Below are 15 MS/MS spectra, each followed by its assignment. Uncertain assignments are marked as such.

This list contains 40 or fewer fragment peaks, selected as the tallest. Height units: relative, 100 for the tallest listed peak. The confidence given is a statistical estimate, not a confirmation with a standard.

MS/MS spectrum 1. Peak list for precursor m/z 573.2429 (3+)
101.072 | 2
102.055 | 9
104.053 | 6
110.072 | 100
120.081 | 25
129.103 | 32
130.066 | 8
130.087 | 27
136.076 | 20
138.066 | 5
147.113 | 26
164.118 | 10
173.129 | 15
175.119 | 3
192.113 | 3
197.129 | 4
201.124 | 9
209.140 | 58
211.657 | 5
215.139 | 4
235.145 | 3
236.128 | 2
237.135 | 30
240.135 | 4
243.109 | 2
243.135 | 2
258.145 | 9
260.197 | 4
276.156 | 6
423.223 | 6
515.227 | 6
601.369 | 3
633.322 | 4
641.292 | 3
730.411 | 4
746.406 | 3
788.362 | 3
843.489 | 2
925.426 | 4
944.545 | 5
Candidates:
  HVYDMM[Oxidation]HFW[Dioxidation]FEK (tentative, 55%)
  HVYDM[Oxidation]MHFW[Dioxidation]FEK (speculative, 35%)
Species: Bacillus subtilis | Neutral mass: 1716.707 Da
Assigned peaks, taking the likeliest candidate:
101.072 | 2 ?
102.055 | 9 immonium E
104.053 | 6 immonium M
110.072 | 100 immonium H
120.081 | 25 immonium F
129.103 | 32 y1-H2O
130.066 | 8 y2-NH3^2
130.087 | 27 y1-NH3
136.076 | 20 immonium Y
138.066 | 5 ?
147.113 | 26 y1
164.118 | 10 ?
173.129 | 15 ?
175.119 | 3 ?
192.113 | 3 ?
197.129 | 4 ?
201.124 | 9 ?
209.140 | 58 a2
211.657 | 5 ?
215.139 | 4 ?
235.145 | 3 ?
236.128 | 2 ?
237.135 | 30 b2
240.135 | 4 ?
243.109 | 2 ?
243.135 | 2 ?
258.145 | 9 y2-H2O
260.197 | 4 ?
276.156 | 6 y2
423.223 | 6 y3
515.227 | 6 b4
601.369 | 3 ?
633.322 | 4 ?
641.292 | 3 y4
730.411 | 4 ?
746.406 | 3 ?
788.362 | 3 y5
843.489 | 2 ?
925.426 | 4 y6
944.545 | 5 ?

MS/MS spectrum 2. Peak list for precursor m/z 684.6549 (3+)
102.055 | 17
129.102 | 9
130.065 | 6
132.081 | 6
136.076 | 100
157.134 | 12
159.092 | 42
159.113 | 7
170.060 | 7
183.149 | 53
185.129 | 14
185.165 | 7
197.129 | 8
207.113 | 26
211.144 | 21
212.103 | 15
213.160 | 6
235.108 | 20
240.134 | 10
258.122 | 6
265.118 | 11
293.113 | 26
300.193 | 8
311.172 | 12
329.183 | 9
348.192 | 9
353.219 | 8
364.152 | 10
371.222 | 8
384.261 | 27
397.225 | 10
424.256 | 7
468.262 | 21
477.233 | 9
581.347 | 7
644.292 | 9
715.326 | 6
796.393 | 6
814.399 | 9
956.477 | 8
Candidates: unidentified
Neutral mass: 2050.943 Da

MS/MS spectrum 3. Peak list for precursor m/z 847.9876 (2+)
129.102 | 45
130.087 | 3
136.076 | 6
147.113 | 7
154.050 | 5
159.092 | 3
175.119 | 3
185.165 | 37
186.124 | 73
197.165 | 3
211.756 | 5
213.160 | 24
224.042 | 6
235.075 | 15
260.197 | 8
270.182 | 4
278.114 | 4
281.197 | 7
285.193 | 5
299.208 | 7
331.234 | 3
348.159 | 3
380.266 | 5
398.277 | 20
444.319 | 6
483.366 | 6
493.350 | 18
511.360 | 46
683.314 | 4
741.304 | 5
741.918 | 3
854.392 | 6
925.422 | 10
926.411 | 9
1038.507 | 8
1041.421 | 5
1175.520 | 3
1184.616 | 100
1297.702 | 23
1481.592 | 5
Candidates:
  LVGKLPN[Ammonia-loss]GTTATDLALK (fair, 65%)
Neutral mass: 1693.961 Da
Assigned peaks:
129.102 | 45 y1-H2O
130.087 | 3 y1-NH3
136.076 | 6 ?
147.113 | 7 y1
154.050 | 5 ?
159.092 | 3 ?
175.119 | 3 ?
185.165 | 37 a2
186.124 | 73 int. GK
197.165 | 3 ?
211.756 | 5 ?
213.160 | 24 b2
224.042 | 6 ?
235.075 | 15 ?
260.197 | 8 y2
270.182 | 4 b3
278.114 | 4 ?
281.197 | 7 ?
285.193 | 5 int. VGK
299.208 | 7 int. GKL
331.234 | 3 y3
348.159 | 3 ?
380.266 | 5 b4-H2O
398.277 | 20 b4
444.319 | 6 y4
483.366 | 6 a5
493.350 | 18 b5-H2O
511.360 | 46 b5
683.314 | 4 ?
741.304 | 5 ?
741.918 | 3 y15^2
854.392 | 6 ?
925.422 | 10 ?
926.411 | 9 ?
1038.507 | 8 ?
1041.421 | 5 ?
1175.520 | 3 ?
1184.616 | 100 y12
1297.702 | 23 y13
1481.592 | 5 ?

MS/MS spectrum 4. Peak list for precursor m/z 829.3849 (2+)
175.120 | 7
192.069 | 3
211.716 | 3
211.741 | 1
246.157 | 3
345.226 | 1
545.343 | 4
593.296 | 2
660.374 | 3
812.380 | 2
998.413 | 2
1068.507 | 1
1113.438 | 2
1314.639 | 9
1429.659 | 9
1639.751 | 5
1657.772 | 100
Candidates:
  LDDEGAFIDDSIVAR plus a sodium ion in place of a proton (+21.982 Da), site not determined (good, 90%)
Species: Bacillus subtilis | Neutral mass: 1656.755 Da
Assigned peaks:
175.120 | 7 y1
192.069 | 3 ?
211.716 | 3 ?
211.741 | 1 ?
246.157 | 3 y2
345.226 | 1 y3
545.343 | 4 y5
593.296 | 2 ?
660.374 | 3 y6
812.380 | 2 ?
998.413 | 2 b9
1068.507 | 1 ?
1113.438 | 2 b10
1314.639 | 9 y12
1429.659 | 9 y13
1639.751 | 5 ?
1657.772 | 100 p

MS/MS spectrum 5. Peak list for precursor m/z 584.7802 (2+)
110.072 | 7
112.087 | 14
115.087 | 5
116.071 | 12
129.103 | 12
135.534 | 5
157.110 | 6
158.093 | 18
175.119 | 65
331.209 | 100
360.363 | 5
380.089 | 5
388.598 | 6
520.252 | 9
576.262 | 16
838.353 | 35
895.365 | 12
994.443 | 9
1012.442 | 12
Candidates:
  RYTC[+71.0371]QN[+0.9840]GVR (fair, 70%)
Neutral mass: 1167.546 Da
Assigned peaks:
110.072 | 7 ?
112.087 | 14 immonium R-NH3
115.087 | 5 ?
116.071 | 12 ?
129.103 | 12 ?
135.534 | 5 ?
157.110 | 6 y1-H2O
158.093 | 18 y1-NH3
175.119 | 65 y1
331.209 | 100 y3
360.363 | 5 ?
380.089 | 5 ?
388.598 | 6 ?
520.252 | 9 ?
576.262 | 16 p-NH3^2
838.353 | 35 b6
895.365 | 12 b7
994.443 | 9 b8
1012.442 | 12 y8

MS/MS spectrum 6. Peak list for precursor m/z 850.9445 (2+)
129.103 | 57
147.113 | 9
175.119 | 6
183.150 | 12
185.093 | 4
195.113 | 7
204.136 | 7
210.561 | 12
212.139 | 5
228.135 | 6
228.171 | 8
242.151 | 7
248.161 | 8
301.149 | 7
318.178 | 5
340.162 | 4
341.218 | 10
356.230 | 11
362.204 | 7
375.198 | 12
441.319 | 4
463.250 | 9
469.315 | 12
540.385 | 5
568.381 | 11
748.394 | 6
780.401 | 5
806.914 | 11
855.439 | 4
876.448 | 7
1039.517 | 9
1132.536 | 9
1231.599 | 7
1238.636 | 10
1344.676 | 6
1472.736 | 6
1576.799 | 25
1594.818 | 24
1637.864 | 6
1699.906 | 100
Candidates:
  KVQLVGDDLFVTNTK + an aluminium ion in place of three protons (+23.958 Da) (site open) (good, 90%)
Species: Bacillus subtilis | Neutral mass: 1699.874 Da
Assigned peaks:
129.103 | 57 y1-H2O
147.113 | 9 y1
175.119 | 6 ?
183.150 | 12 ?
185.093 | 4 ?
195.113 | 7 ?
204.136 | 7 ?
210.561 | 12 ?
212.139 | 5 ?
228.135 | 6 ?
228.171 | 8 b2
242.151 | 7 ?
248.161 | 8 y2
301.149 | 7 ?
318.178 | 5 ?
340.162 | 4 ?
341.218 | 10 ?
356.230 | 11 b3
362.204 | 7 y3
375.198 | 12 ?
441.319 | 4 a4
463.250 | 9 y4
469.315 | 12 b4
540.385 | 5 a5
568.381 | 11 b5
748.394 | 6 ?
780.401 | 5 ?
806.914 | 11 ?
855.439 | 4 ?
876.448 | 7 ?
1039.517 | 9 ?
1132.536 | 9 ?
1231.599 | 7 ?
1238.636 | 10 b11
1344.676 | 6 ?
1472.736 | 6 ?
1576.799 | 25 ?
1594.818 | 24 ?
1637.864 | 6 ?
1699.906 | 100 ?

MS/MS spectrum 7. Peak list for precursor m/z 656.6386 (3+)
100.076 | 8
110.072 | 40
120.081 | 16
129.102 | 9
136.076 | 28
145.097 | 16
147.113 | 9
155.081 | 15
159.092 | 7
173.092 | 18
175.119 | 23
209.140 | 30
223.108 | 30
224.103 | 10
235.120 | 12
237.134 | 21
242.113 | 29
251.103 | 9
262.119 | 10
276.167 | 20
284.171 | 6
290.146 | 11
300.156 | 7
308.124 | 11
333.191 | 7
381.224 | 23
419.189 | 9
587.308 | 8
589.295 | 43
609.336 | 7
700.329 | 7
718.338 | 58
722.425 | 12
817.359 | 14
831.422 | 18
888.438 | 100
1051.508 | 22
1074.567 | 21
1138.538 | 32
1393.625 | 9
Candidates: no confident match
Neutral mass: 1966.894 Da

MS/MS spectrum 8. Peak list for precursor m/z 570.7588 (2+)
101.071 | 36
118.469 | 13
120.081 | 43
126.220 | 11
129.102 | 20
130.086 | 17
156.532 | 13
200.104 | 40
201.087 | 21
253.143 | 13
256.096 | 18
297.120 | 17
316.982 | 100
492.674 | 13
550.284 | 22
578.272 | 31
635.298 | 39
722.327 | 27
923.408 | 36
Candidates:
  MRE[Methyl]FGSSNQA (speculative, 20%)
  MR[Methyl]EFGSSNQA (speculative, 15%)
Neutral mass: 1139.503 Da
Assigned peaks, taking the likeliest candidate:
101.071 | 36 immonium Q
118.469 | 13 ?
120.081 | 43 immonium F
126.220 | 11 ?
129.102 | 20 ?
130.086 | 17 ?
156.532 | 13 ?
200.104 | 40 y2-H2O
201.087 | 21 y2-NH3
253.143 | 13 ?
256.096 | 18 ?
297.120 | 17 ?
316.982 | 100 ?
492.674 | 13 ?
550.284 | 22 a4
578.272 | 31 b4
635.298 | 39 b5
722.327 | 27 b6
923.408 | 36 b8

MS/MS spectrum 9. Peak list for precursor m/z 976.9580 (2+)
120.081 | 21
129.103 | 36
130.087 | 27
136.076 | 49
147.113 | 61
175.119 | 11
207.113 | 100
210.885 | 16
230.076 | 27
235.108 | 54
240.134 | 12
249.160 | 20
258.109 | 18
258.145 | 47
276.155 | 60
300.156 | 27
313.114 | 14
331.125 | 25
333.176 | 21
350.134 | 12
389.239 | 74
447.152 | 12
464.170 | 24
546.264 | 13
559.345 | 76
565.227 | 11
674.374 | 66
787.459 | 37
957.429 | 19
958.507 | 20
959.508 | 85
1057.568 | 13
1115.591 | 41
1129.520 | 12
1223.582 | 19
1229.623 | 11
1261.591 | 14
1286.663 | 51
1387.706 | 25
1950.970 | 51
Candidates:
  SFN[Deamidated]DTTGNGVGDLN[Deamidated]GIIEK (good, 90%)
  SFNDTTGNGVGDLN[Deamidated]GIIEK as its M+1 isotope (speculative, 10%)
Modifications: deamidation on N3 and deamidation on N14 | Theoretical neutral mass: 1951.9011 Da | Explained intensity: 67% | Species: Bacillus subtilis | Neutral mass: 1951.901 Da
Assigned peaks, taking the likeliest candidate:
120.081 | 21 immonium F
129.103 | 36 y1-H2O
130.087 | 27 y1-NH3
136.076 | 49 ?
147.113 | 61 y1
175.119 | 11 ?
207.113 | 100 a2
210.885 | 16 ?
230.076 | 27 ?
235.108 | 54 b2
240.134 | 12 ?
249.160 | 20 ?
258.109 | 18 ?
258.145 | 47 y2-H2O
276.155 | 60 y2
300.156 | 27 ?
313.114 | 14 ?
331.125 | 25 ?
333.176 | 21 ?
350.134 | 12 b3
389.239 | 74 y3
447.152 | 12 b4-H2O
464.170 | 24 ?
546.264 | 13 ?
559.345 | 76 y5
565.227 | 11 ?
674.374 | 66 y6
787.459 | 37 y7
957.429 | 19 ?
958.507 | 20 ?
959.508 | 85 y9
1057.568 | 13 ?
1115.591 | 41 y11
1129.520 | 12 ?
1223.582 | 19 ?
1229.623 | 11 y12
1261.591 | 14 ?
1286.663 | 51 y13
1387.706 | 25 y14
1950.970 | 51 ?

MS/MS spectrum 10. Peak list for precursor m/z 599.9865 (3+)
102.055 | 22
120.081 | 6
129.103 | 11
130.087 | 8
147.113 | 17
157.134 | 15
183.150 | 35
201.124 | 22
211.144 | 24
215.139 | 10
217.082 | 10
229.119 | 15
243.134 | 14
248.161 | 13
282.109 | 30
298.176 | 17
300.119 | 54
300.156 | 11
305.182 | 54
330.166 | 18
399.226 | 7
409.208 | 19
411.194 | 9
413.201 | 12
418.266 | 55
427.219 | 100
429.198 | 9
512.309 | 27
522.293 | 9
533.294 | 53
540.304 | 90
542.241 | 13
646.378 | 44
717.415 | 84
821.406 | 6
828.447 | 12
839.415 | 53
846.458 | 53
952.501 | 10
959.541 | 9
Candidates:
  PISEIPSDLEAIDIGTK (firm, 99%)
Modifications: none | Theoretical neutral mass: 1796.9408 Da | Explained intensity: 96% | Species: Bacillus subtilis | Neutral mass: 1796.938 Da | Peptide ends: one end was not made by the enzyme
Assigned peaks:
102.055 | 22 immonium E
120.081 | 6 ?
129.103 | 11 y1-H2O
130.087 | 8 y1-NH3
147.113 | 17 y1
157.134 | 15 ?
183.150 | 35 a2
201.124 | 22 y4-NH3^2
211.144 | 24 b2
215.139 | 10 int. EI-CO
217.082 | 10 int. SE
229.119 | 15 int. DL
243.134 | 14 int. EI
248.161 | 13 y2
282.109 | 30 int. PSD-H2O
298.176 | 17 b3
300.119 | 54 int. PSD
300.156 | 11 int. AID
305.182 | 54 y3
330.166 | 18 int. ISE
399.226 | 7 a4
409.208 | 19 b4-H2O
411.194 | 9 ?
413.201 | 12 int. IPSD
418.266 | 55 y4
427.219 | 100 b4
429.198 | 9 int. DLEA
512.309 | 27 a5
522.293 | 9 b5-H2O
533.294 | 53 y5
540.304 | 90 b5
542.241 | 13 ?
646.378 | 44 y6
717.415 | 84 y7
821.406 | 6 b8-H2O
828.447 | 12 y8-H2O
839.415 | 53 b8
846.458 | 53 y8
952.501 | 10 b9
959.541 | 9 y9

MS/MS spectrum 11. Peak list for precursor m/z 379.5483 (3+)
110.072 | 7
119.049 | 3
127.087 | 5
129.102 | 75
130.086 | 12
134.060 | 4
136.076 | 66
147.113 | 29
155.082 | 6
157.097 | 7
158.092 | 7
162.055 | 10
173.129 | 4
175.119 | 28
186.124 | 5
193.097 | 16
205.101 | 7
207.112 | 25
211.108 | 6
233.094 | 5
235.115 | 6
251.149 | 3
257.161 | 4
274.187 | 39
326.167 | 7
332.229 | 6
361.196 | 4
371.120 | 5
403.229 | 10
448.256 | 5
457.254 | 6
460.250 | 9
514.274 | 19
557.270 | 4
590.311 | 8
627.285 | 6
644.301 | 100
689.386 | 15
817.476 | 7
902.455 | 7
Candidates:
  VGYKVE[Methyl]DGKK (tentative, 55%)
  VGYKVED[Methyl]GKK (speculative, 35%)
Species: Bacillus subtilis | Neutral mass: 1135.623 Da
Assigned peaks, taking the likeliest candidate:
110.072 | 7 ?
119.049 | 3 ?
127.087 | 5 ?
129.102 | 75 a2
130.086 | 12 y1-NH3
134.060 | 4 ?
136.076 | 66 immonium Y
147.113 | 29 y1
155.082 | 6 ?
157.097 | 7 b2
158.092 | 7 ?
162.055 | 10 ?
173.129 | 4 ?
175.119 | 28 ?
186.124 | 5 ?
193.097 | 16 ?
205.101 | 7 ?
207.112 | 25 ?
211.108 | 6 ?
233.094 | 5 ?
235.115 | 6 ?
251.149 | 3 ?
257.161 | 4 ?
274.187 | 39 ?
326.167 | 7 ?
332.229 | 6 y3
361.196 | 4 ?
371.120 | 5 ?
403.229 | 10 ?
448.256 | 5 b4
457.254 | 6 ?
460.250 | 9 ?
514.274 | 19 ?
557.270 | 4 ?
590.311 | 8 y5
627.285 | 6 ?
644.301 | 100 ?
689.386 | 15 y6
817.476 | 7 y7
902.455 | 7 ?

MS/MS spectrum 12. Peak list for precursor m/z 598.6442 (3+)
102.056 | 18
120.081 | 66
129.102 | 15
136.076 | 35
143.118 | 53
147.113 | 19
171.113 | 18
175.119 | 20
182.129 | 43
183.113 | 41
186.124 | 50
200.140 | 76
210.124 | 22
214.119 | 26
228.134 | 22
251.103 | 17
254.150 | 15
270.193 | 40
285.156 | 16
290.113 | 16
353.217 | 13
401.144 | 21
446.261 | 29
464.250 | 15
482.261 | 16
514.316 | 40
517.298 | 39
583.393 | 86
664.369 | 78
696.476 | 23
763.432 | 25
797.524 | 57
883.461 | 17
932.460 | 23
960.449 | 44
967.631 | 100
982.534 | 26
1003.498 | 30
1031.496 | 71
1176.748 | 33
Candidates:
  RLPFEN[Ammonia-loss]GYAVFAGLEK (fair, 70%)
Neutral mass: 1792.911 Da
Assigned peaks:
102.056 | 18 immonium E
120.081 | 66 immonium F
129.102 | 15 y1-H2O
136.076 | 35 immonium Y
143.118 | 53 ?
147.113 | 19 y1
171.113 | 18 ?
175.119 | 20 b3-H2O^2
182.129 | 43 ?
183.113 | 41 ?
186.124 | 50 ?
200.140 | 76 ?
210.124 | 22 ?
214.119 | 26 ?
228.134 | 22 ?
251.103 | 17 ?
254.150 | 15 ?
270.193 | 40 b2
285.156 | 16 ?
290.113 | 16 ?
353.217 | 13 ?
401.144 | 21 ?
446.261 | 29 y4
464.250 | 15 ?
482.261 | 16 ?
514.316 | 40 b4
517.298 | 39 y5
583.393 | 86 ?
664.369 | 78 y6
696.476 | 23 ?
763.432 | 25 y7
797.524 | 57 ?
883.461 | 17 ?
932.460 | 23 a8
960.449 | 44 b8
967.631 | 100 ?
982.534 | 26 ?
1003.498 | 30 a9
1031.496 | 71 b9
1176.748 | 33 ?

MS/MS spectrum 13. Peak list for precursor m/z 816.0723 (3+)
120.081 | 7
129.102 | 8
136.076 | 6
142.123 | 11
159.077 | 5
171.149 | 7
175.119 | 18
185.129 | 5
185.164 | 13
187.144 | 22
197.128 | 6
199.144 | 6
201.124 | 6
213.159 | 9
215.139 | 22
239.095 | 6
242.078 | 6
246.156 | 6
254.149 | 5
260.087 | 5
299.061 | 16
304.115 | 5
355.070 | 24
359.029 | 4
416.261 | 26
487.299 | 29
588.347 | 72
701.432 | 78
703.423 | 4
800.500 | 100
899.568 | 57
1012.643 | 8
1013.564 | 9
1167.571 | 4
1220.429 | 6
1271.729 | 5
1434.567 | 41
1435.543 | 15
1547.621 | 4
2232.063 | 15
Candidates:
  ITGTSNYEDTAGSDIVVITAGIAR with a sodium ion in place of a proton (+21.982 Da) (unlocalised) (tentative, 40%)
Neutral mass: 2445.195 Da
Assigned peaks:
120.081 | 7 ?
129.102 | 8 ?
136.076 | 6 immonium Y
142.123 | 11 ?
159.077 | 5 int. TG
171.149 | 7 int. VV-CO
175.119 | 18 y1
185.129 | 5 int. IA
185.164 | 13 int. IV-CO
187.144 | 22 a2
197.128 | 6 b2-H2O
199.144 | 6 int. VV
201.124 | 6 ?
213.159 | 9 int. IV
215.139 | 22 b2
239.095 | 6 ?
242.078 | 6 int. GSD-H2O
246.156 | 6 y2
254.149 | 5 b3-H2O
260.087 | 5 int. GSD
299.061 | 16 ?
304.115 | 5 ?
355.070 | 24 ?
359.029 | 4 ?
416.261 | 26 y4
487.299 | 29 y5
588.347 | 72 y6
701.432 | 78 y7
703.423 | 4 ?
800.500 | 100 y8
899.568 | 57 y9
1012.643 | 8 y10
1013.564 | 9 ?
1167.571 | 4 ?
1220.429 | 6 ?
1271.729 | 5 y13
1434.567 | 41 b14
1435.543 | 15 ?
1547.621 | 4 ?
2232.063 | 15 y22

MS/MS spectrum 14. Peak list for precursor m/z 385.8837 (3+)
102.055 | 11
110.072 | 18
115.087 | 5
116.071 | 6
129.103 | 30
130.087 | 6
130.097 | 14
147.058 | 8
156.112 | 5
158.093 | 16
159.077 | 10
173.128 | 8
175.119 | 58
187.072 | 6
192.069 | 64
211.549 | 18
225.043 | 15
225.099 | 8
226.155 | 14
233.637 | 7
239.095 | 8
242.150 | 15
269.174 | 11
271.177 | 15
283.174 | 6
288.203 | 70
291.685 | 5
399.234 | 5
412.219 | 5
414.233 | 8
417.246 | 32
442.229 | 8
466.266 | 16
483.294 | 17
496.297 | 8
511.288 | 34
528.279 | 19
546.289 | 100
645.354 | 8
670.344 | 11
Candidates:
  PKGEVVEELR (firm, 99%)
Modifications: none | Theoretical neutral mass: 1154.6295 Da | Explained intensity: 60% | Species: Bacillus subtilis | Neutral mass: 1154.629 Da
Assigned peaks:
102.055 | 11 immonium E
110.072 | 18 ?
115.087 | 5 ?
116.071 | 6 ?
129.103 | 30 ?
130.087 | 6 ?
130.097 | 14 ?
147.058 | 8 ?
156.112 | 5 ?
158.093 | 16 y1-NH3
159.077 | 10 int. GE-CO
173.128 | 8 ?
175.119 | 58 y1
187.072 | 6 int. GE
192.069 | 64 ?
211.549 | 18 ?
225.043 | 15 ?
225.099 | 8 ?
226.155 | 14 b2
233.637 | 7 ?
239.095 | 8 ?
242.150 | 15 ?
269.174 | 11 ?
271.177 | 15 y2-NH3
283.174 | 6 b3
288.203 | 70 y2
291.685 | 5 ?
399.234 | 5 y3-H2O
412.219 | 5 b4
414.233 | 8 int. KGEV
417.246 | 32 y3
442.229 | 8 ?
466.266 | 16 ?
483.294 | 17 a5
496.297 | 8 ?
511.288 | 34 b5
528.279 | 19 y4-H2O
546.289 | 100 y4
645.354 | 8 y5
670.344 | 11 ?

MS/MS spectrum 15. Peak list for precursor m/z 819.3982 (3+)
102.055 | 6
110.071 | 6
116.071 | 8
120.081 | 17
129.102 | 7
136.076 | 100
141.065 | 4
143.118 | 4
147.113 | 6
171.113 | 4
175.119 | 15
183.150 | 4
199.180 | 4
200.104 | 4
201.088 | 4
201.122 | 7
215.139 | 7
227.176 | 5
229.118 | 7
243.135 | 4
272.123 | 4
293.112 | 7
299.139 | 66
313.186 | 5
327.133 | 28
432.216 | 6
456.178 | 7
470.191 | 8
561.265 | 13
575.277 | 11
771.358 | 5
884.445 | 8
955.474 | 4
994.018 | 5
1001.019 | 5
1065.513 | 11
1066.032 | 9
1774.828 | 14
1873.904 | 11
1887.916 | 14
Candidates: no peptide assigned
Neutral mass: 2455.173 Da

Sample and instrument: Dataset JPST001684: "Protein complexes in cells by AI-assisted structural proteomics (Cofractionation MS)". The sample was sourced from Bacillus subtilis subsp. subtilis str. 168. The digestion used trypsin. Spectra were acquired on Q Exactive.